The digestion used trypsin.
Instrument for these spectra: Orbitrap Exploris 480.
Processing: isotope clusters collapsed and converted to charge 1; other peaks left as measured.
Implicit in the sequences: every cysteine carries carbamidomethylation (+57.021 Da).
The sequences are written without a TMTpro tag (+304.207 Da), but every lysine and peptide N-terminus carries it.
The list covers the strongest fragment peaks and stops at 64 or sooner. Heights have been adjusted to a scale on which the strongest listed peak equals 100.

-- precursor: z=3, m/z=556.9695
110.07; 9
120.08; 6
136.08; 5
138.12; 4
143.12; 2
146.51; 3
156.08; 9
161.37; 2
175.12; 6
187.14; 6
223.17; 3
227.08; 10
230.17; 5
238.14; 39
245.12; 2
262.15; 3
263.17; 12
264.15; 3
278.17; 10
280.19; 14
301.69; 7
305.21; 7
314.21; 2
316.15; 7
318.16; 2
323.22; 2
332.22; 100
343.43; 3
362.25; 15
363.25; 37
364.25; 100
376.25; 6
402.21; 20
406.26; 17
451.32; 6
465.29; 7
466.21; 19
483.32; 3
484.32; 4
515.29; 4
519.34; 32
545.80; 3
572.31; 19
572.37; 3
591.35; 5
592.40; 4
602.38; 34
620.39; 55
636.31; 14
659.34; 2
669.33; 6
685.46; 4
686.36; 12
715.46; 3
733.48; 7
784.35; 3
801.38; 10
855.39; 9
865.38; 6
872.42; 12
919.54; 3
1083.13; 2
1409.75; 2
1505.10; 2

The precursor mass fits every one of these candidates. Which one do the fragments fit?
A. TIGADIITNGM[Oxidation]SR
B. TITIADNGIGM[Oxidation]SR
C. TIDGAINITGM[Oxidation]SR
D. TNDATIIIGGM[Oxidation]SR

Answer: B (TITIADNGIGM[Oxidation]SR).

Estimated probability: 99%
Fragment ions: 175.12 y1; 245.12 y2-17; 262.15 y2; 305.21 tag ion; 402.21 y4-64; 406.26 b1; 466.21 y4; 515.29 y5-64; 519.34 b2; 572.31 y6-64; 592.40 a3; 602.38 b3-18; 620.39 b3; 636.31 y6; 686.36 y7-64; 715.46 b4-18; 733.48 b4; 801.38 y8-64; 865.38 y8; 872.42 y9-64; 919.54 b6